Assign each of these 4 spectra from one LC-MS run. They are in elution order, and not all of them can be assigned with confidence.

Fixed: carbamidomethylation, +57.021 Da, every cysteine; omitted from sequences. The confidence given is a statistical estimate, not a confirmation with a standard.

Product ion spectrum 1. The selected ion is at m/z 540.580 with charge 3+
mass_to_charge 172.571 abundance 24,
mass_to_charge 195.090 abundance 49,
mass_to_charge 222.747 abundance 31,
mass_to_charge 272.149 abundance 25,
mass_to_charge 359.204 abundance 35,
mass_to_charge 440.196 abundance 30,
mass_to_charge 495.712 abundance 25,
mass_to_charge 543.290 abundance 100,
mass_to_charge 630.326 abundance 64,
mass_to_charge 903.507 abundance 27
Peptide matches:
1) GHGQHGSGSGQSPSPSR, probable
Labelled peaks: 359.204 = y3 +PSR, 543.290 = y5 +PS, 272.149 = y5 2+, 630.326 = y6 +S, 195.090 = b2 +GH, 495.712 = b11 2+

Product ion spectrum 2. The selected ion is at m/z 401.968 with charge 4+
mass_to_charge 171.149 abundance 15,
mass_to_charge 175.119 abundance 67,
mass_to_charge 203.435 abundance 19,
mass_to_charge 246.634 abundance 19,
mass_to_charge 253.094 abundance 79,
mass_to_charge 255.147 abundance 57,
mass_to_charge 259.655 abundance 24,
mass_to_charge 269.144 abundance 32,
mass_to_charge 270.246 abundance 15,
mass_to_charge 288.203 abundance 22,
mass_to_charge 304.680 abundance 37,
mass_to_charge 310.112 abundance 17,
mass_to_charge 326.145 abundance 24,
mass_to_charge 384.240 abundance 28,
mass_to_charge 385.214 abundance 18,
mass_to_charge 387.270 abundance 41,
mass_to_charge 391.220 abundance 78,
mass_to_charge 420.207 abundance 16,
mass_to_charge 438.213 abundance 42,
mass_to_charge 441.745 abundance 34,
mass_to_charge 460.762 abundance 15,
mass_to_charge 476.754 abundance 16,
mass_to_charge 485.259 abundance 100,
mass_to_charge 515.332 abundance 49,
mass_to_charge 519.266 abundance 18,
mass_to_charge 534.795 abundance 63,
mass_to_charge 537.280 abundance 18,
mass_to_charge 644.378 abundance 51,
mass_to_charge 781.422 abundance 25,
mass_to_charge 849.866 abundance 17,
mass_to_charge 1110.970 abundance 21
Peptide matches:
1) HDGKVVSTHEQVLR, secure
Labelled peaks: 175.119 = y1 +R, 288.203 = y2 +L, 387.270 = y3 +V, 515.332 = y4 +Q, 644.378 = y5 +E, 391.220 = y6 2+ +H, 441.745 = y7 2+ +T, 485.259 = y8 2+ +S, 534.795 = y9 2+ +V, 253.094 = b2 +HD, 310.112 = b3 +G, 438.213 = b4 +K, 537.280 = b5 +V, 269.144 = b5 2+, 519.266 = b5-H2O, 326.145 = int. STH

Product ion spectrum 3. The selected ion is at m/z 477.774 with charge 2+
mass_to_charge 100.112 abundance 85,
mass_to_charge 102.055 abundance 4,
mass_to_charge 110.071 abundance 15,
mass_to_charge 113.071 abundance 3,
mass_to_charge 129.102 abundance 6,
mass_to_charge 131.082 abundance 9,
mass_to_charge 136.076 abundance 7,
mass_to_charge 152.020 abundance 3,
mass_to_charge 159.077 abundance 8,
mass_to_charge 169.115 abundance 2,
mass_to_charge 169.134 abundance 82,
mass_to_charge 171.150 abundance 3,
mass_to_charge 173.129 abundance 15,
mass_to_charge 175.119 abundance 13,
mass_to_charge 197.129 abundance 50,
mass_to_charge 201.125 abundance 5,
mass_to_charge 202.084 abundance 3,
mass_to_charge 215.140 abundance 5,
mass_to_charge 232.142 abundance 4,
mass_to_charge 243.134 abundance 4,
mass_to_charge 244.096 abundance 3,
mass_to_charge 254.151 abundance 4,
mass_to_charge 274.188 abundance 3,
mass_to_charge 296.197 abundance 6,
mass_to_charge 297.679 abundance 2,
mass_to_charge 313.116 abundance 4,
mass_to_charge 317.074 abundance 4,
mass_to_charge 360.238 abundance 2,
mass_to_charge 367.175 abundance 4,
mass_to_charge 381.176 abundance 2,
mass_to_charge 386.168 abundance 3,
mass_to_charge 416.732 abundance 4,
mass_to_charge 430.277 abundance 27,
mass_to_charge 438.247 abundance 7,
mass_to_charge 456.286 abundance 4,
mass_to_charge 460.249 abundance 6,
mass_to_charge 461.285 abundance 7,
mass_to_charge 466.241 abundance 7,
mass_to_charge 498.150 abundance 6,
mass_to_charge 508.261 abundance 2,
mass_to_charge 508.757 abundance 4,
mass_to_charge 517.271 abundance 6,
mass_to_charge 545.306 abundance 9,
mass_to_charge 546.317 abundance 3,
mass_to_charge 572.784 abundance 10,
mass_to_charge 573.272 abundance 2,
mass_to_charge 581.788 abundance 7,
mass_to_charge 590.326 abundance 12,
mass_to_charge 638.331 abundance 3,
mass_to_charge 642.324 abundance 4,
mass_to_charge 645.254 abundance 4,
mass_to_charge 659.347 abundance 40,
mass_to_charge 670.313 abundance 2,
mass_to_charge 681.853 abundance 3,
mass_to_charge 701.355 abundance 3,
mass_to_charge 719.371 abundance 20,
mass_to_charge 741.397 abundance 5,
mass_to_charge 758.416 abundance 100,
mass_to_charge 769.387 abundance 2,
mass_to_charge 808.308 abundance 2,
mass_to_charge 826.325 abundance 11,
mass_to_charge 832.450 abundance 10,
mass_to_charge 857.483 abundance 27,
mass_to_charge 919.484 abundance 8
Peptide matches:
1) PVVNDGVVR, secure
Labelled peaks: 175.119 = y1 +R, 274.188 = y2 +V, 430.277 = y4 +GV, 545.306 = y5 +D, 659.347 = y6 +N, 758.416 = y7 +V, 857.483 = y8 +V, 197.129 = b2 +PV, 296.197 = b3 +V, 642.324 = y6-NH3, 169.134 = a2, 386.168 = int. VNDG

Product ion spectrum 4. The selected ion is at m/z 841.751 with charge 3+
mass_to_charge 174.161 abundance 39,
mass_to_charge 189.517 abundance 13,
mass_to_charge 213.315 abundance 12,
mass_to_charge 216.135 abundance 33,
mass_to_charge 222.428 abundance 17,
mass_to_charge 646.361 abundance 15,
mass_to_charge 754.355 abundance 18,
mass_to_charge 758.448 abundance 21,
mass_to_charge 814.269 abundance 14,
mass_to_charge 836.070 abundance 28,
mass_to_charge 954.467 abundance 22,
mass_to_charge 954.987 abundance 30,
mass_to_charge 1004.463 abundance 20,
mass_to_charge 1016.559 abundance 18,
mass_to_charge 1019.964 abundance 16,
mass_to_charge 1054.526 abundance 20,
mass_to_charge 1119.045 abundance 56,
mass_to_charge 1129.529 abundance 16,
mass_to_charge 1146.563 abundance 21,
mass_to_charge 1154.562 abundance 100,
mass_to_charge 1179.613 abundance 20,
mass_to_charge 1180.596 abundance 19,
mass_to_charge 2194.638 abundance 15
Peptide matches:
1) SKAEAESLYQSKYEELQITAGR and a sodium ion in place of a proton (+21.982 Da), position not fixed by the fragments, uncertain
Labelled peaks: 758.448 = y7, 1016.559 = y9 +EE, 1179.613 = y10 +Y, 1054.526 = y18 2+, 1119.045 = y19 2+ +E, 1154.562 = y20 2+ +A, 216.135 = b2 +SK, 1129.529 = b10, 754.355 = b13 2+ +SKY, 1146.563 = b20 2+, 836.070 = prec-NH3 3+

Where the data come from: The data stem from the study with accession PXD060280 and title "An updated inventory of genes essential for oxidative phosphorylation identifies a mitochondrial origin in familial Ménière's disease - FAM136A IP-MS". The sample was prepared from Homo sapiens. Digestion protease: trypsin. Acquisition: HCD on Orbitrap Exploris 480.